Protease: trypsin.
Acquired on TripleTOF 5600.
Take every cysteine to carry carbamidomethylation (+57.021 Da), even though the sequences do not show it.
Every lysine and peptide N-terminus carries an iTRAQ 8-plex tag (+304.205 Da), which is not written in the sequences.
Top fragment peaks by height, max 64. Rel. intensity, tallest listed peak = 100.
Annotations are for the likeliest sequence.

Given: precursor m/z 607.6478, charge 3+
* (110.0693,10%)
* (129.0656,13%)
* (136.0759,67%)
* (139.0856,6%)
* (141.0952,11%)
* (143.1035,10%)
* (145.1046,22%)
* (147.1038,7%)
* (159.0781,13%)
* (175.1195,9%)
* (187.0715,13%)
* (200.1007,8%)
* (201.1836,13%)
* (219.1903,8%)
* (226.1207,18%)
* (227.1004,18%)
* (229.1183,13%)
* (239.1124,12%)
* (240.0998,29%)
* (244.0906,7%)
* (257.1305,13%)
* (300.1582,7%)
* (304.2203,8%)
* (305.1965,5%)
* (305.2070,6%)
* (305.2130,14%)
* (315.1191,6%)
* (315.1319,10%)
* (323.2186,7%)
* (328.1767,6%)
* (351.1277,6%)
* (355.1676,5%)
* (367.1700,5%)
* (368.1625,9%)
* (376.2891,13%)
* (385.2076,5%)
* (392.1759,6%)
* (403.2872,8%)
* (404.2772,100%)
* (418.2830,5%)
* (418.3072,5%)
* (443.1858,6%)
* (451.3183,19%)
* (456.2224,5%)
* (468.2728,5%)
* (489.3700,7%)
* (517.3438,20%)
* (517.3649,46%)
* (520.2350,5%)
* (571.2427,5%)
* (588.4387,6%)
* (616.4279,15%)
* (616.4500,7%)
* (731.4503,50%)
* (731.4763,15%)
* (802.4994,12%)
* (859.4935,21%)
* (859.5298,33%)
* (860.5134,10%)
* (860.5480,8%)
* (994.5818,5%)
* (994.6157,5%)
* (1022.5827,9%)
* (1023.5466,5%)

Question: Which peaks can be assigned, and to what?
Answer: b(1)+ +V at 404.28; b(2)+ +L at 517.36; b(3)+ +V at 616.43; b(4)+ +D at 731.45; b(5)+ +A at 802.50; b(6)+ +G at 859.53; b(7)+ +Y at 1022.58; y(2)-H2O+ at 226.12; y(2)-NH3+ at 227.10; y(3)-NH3+ at 355.17; a(1)+ at 376.29; a(2)+ at 489.37; a(3)+ at 588.44; a(7)+ at 994.58; internal-AG at 129.07; internal-DA-CO at 159.08; internal-DA at 187.07; internal-AQ at 200.10; internal-ID at 229.12; internal-DAG at 244.09; internal-IDA at 300.16; internal-DAQ at 315.13; internal-YID at 392.18; internal-DAQQ at 443.19; internal-AQQQ at 456.22; Imm-Y at 136.08; cleaved tag at 305.21

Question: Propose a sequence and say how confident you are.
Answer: VLVDAGYIDAQQQP (0.99)

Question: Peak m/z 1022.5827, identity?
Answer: Ion: b(7)+. m/z: 1022.5827. Corresponds to the first 7 residues (VLVDAGY), charge 1+.

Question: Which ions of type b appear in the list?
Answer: b1, b2, b3, b4, b5, b6 and b7.

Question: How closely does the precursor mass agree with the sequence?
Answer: Expected m/z 607.6614; deviation -22.3 ppm.